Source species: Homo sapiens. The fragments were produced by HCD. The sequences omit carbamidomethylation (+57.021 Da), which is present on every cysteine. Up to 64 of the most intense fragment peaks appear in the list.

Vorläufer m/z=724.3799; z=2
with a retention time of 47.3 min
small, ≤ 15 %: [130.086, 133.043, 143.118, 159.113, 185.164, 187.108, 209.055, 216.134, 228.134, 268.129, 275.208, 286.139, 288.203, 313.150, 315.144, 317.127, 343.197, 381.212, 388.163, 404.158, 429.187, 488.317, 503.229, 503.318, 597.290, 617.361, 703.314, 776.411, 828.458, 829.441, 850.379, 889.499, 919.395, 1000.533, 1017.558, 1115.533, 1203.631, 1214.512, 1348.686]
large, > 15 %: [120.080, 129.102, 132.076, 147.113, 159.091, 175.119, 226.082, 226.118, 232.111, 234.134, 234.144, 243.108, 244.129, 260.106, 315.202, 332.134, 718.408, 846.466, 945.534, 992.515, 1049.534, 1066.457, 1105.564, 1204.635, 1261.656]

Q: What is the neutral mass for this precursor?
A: From (m/z − 1.00728) × 2 we get 1446.745 Da.

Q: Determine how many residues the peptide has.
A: Its length is 13 residues.

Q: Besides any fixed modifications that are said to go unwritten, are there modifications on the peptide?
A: None to report.

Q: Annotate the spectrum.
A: y1 = 175.119; y2 = 288.203; y4 = 488.317; y5 = 617.361; y6 = 718.408; y7 = 846.466; y8 = 945.534; y9 = 1105.564; y10 = 1204.635; y11 = 1261.656; y12 = 1348.686; b2 = 187.108; b3 = 244.129; b4 = 343.197; b5 = 503.229; y7-H2O = 828.458; y7-NH3 = 829.441; b3-H2O = 226.118; a2 = 159.113; a3 = 216.134; a4 = 315.202; int(VQ) = 228.134; int(VC-CO) = 232.111; int(VC) = 260.106; int(GVC) = 317.127; int(CVQ) = 388.163; int(SGVC) = 404.158; imm C(cam) = 133.043

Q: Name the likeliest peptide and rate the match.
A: VSGVCVQTETVLR
Reliability: high

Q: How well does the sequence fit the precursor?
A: The expected m/z is 724.3823, making the error -3.3 ppm.